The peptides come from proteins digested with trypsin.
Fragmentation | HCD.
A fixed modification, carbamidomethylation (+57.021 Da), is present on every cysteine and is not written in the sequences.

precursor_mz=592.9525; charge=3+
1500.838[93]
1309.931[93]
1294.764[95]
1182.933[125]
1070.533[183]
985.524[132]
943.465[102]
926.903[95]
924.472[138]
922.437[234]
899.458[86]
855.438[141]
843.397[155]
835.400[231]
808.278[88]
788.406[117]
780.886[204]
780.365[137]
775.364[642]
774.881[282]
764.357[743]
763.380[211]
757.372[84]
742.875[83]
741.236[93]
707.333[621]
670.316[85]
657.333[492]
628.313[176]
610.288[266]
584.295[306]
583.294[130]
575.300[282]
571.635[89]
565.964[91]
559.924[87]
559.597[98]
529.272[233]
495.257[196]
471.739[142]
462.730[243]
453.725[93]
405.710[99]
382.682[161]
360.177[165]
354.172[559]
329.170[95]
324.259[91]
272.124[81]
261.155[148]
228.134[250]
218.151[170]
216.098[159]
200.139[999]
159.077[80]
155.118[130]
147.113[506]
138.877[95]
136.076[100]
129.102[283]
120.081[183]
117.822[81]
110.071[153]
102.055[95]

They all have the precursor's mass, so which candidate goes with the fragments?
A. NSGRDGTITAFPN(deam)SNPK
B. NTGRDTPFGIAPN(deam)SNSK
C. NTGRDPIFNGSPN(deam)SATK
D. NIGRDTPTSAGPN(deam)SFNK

NIGRDTPTSAGPN(deam)SFNK, candidate D. Matched b and y ions per candidate: 3 for A, 2 for B, 2 for C and 18 for D.

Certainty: 0.98
What each peak is: imm F 120.081; y1-H2O 129.102; y1 147.113; SA internal 159.077; a2 200.139; SAG internal 216.098; b2 228.134; y2 261.155; b6(2+) 329.170; y6(2+) 354.172; y7(2+) 382.682; b9-H2O(2+) 462.730; b9(2+) 471.739; y4 495.257; b12(2+) 584.295; y5 610.288; b6 657.333; y6 707.333; y7 764.357; y15(2+) 775.364; y8 835.400; b8 855.438; y9 922.437; b9-H2O 924.472; b11 1070.533